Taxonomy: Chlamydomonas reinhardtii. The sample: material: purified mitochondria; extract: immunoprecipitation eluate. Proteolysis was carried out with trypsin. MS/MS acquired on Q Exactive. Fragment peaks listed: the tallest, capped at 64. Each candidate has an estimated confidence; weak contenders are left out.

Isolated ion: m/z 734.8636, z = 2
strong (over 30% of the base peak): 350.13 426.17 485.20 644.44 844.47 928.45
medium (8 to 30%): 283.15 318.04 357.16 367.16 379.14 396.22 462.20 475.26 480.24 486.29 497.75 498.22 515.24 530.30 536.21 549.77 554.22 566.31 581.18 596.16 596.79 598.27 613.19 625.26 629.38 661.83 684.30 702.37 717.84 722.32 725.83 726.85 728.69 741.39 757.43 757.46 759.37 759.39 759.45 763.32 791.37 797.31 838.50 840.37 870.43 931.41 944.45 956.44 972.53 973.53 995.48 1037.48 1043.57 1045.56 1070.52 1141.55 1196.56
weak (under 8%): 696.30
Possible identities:
- FYDAQSGAVQVAGR [probable, 90%]
PTMs: none | Formula: C64H97N19O21 | Monoisotopic mass: 1467.7106 Da | Precursor error: +1.4 ppm | Intensity explained: 28% | Backbone bonds with an ion: 6 of 13 | Measured neutral mass: 1467.713 Da | Residues the ladder does not order: F1-D3, G7-A8, Q10-R14
What each peak is: 283.15: a2 | 426.17: b3 | 530.30: y5 | 625.26: b5 | 629.38: y6 | 757.43: y8 | 840.37: b8 | 844.47: y9 | 972.53: y10 | 973.53: y10 isotope | 1043.57: y11 | 1141.55: y12-17